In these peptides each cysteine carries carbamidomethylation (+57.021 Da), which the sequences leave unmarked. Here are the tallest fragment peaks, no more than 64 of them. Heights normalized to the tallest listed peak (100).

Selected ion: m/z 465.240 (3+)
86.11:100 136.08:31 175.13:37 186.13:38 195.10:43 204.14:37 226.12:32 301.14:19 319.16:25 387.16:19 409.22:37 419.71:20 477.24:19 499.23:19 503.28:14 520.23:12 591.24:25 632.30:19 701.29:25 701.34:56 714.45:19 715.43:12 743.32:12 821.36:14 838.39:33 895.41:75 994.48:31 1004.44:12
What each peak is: y3 +AYR 409.22, y5 +YE 701.34, y6 +H 838.39, y6^2 419.71, y7 +G 895.41, y8 +V 994.48, y6-17 821.36, y11-17^2 632.30
ID: IANTVGHYEAYR
Certainty: 0.90
Elemental formula: C62H92N18O19 | Calculated mass: 1392.6786 Da | Intensity explained: 34% | Bond coverage: 5 of 11 | Observed mass: 1392.698 Da

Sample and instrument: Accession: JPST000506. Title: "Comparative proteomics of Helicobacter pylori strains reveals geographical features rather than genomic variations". Sample details: organism: Helicobacter pylori. Proteins were subjected to digestion with trypsin.